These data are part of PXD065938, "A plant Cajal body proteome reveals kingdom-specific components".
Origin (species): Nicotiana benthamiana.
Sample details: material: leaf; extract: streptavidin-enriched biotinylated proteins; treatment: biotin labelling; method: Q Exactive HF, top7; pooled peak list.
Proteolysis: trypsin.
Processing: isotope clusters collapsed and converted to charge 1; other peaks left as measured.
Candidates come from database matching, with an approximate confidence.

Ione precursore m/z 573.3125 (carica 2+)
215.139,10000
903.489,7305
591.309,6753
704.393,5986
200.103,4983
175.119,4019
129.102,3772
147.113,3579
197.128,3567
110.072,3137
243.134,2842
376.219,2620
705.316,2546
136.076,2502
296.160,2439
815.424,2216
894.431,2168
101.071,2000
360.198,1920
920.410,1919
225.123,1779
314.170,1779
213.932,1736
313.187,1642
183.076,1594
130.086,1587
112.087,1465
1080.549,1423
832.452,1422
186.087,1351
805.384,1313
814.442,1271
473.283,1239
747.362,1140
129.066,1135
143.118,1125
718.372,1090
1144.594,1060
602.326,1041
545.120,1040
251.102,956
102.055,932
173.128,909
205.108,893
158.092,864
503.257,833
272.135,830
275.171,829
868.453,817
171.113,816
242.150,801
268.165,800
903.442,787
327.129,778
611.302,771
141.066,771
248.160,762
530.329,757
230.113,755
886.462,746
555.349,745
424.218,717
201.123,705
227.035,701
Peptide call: EIAQLSQTQK (0.99)
PTMs: none
Calculated mass: 1144.6088 Da
Mass error: +1.4 ppm
Share of listed intensity explained: 57%
Residues whose order the peaks leave open: E1-I2, S6-Q7
Identified fragments: y1 147.113; y2 275.171; y3 376.219; y5 591.309; y5^2 296.160; y6 704.393; y7 832.452; y8 903.489; b2 243.134; b3 314.170; y1-18 129.102; y1-17 130.086; y7-18 814.442; y7-17 815.424; y8-17 886.462; b2-18 225.123; b4-18 424.218; a1 102.055; a2 215.139; int. LS-28 173.128; int. AQ 200.103; int. LS 201.123; int. QT 230.113; int. QL 242.150; int. IAQ 313.187; Imm-Q 101.071